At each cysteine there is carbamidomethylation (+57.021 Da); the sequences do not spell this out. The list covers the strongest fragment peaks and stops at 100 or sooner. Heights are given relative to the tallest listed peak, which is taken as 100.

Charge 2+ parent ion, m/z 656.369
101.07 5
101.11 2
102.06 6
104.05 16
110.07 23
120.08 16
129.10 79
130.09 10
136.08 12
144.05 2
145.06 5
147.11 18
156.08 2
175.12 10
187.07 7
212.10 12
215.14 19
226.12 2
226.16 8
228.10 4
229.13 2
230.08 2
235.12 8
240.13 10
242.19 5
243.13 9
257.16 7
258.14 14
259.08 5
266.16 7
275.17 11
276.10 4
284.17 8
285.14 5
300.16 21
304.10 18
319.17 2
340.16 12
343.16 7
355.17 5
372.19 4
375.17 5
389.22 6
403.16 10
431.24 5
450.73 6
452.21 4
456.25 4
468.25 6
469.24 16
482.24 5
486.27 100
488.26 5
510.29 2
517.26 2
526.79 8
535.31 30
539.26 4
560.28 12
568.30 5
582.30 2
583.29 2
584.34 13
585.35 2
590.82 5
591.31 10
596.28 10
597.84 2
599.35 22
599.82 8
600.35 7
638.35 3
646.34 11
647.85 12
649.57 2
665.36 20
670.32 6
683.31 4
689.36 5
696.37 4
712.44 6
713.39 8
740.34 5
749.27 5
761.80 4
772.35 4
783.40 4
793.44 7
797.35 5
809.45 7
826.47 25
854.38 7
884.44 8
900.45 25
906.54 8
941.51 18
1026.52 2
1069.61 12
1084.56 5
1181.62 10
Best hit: LEKDNLLPNQK, probability 99%
Modifications: none | Bond coverage: 9 of 10 | Protein: Shugoshin 2 (SGO2, Q562F6) | Location: 543-553 | Organism: Homo sapiens | Precursor neutral mass: 1310.723 Da
Assignments: {"147.11": "y1", "275.17": "y2", "389.22": "y3", "486.27": "y4", "599.35": "y5", "712.44": "y6", "941.51": "y8", "1069.61": "y9", "535.31": "y9 2+", "599.82": "y10 2+", "243.13": "b2", "713.39": "b6", "826.47": "b7", "129.10": "y1-H2O", "130.09": "y1-NH3", "257.16": "y2-H2O", "258.14": "y2-NH3", "372.19": "y3-NH3", "468.25": "y4-H2O", "469.24": "y4-NH3", "526.79": "y9-NH3 2+", "1181.62": "y10-NH3", "590.82": "y10-H2O 2+", "591.31": "y10-NH3 2+", "696.37": "b6-NH3", "809.45": "b7-NH3", "510.29": "b9-H2O 2+", "215.14": "a2", "647.85": "parent-NH3 2+", "212.10": "PN internal", "230.08": "DN internal", "340.16": "PNQ internal", "343.16": "DNL internal", "456.25": "DNLL internal", "101.07": "Imm-Q", "101.11": "Imm-K", "102.06": "Imm-E"}

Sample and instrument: Organism: Homo sapiens. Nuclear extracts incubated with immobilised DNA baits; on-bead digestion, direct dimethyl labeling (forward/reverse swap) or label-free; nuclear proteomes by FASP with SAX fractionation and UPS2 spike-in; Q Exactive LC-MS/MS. Sample details: treatment: SP1 motif DNA; method: label-free; digestion: trypsin and LysC. The protease used was trypsin. Fragmented using HCD.